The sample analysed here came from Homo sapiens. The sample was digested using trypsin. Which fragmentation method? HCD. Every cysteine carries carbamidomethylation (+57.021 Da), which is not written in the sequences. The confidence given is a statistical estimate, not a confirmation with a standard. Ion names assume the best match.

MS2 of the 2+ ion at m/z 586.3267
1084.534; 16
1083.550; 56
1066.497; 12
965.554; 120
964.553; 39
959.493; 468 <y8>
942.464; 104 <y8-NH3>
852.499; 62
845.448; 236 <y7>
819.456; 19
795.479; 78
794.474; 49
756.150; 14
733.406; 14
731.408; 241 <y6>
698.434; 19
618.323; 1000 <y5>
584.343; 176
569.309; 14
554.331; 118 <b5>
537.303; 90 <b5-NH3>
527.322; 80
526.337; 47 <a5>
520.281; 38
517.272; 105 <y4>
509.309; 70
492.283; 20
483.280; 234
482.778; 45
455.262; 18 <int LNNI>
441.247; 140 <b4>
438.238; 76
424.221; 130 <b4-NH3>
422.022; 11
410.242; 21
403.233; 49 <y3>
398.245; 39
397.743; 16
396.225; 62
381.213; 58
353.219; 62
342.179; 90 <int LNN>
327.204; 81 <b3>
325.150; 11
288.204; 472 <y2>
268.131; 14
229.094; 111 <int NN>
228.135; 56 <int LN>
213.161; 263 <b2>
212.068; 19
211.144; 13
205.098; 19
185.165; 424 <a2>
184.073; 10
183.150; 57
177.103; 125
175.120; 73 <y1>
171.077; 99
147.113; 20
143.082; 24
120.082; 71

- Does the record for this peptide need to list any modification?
  No, there is none to report.

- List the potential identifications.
  * VLNNITNDLR (99%)

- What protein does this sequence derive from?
  Macrophage scavenger receptor types I and II (MSR1, P21757), residues 246 to 255.

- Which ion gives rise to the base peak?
  m/z 618.323 represents y5, namely the last 5 residues (TNDLR), charge 1+.